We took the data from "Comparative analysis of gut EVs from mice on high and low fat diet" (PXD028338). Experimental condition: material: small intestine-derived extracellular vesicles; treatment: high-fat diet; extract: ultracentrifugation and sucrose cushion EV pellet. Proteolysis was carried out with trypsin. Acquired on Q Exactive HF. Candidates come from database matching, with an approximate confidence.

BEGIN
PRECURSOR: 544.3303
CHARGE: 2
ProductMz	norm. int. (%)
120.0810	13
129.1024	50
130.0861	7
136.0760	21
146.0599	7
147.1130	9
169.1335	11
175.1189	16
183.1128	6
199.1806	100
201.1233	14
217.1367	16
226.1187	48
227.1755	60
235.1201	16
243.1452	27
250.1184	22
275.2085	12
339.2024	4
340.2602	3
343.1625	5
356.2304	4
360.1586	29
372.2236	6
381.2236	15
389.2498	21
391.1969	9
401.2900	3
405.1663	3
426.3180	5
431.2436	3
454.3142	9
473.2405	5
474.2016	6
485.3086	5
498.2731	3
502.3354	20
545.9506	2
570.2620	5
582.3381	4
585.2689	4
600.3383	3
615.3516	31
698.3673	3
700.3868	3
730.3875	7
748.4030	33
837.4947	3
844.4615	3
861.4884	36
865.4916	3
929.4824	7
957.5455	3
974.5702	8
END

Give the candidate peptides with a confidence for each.
1) ILLMDLNKK, very strong

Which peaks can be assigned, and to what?
129.1024 y(1)-H2O
130.0861 y(1)-NH3
147.1130 y(1)
199.1806 a(2)
227.1755 b(2)
243.1452 internal NK
275.2085 y(2)
340.2602 b(3)
343.1625 internal DLN
356.2304 internal LNK
360.1586 internal LMD
372.2236 y(3)-NH3
389.2498 y(3)
431.2436 y(7)^2+
473.2405 internal LLMD
474.2016 internal MDLN
485.3086 y(4)-NH3
502.3354 y(4)
600.3383 y(5)-NH3
730.3875 y(6)-H2O
748.4030 y(6)
844.4615 y(7)-NH3
861.4884 y(7)
957.5455 y(8)-NH3
974.5702 y(8)

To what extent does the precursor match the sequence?
A theoretical m/z of 544.3308 puts the error at -1.0 ppm.

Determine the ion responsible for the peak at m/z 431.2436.
m/z 431.2436, ion y(7)^2+, the last 7 residues (LMDLNKK), charge 2+.

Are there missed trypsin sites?
After K8; 1 in total.

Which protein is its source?
Serum paraoxonase/arylesterase 1 (Pon1, P52430), residues 85 to 93.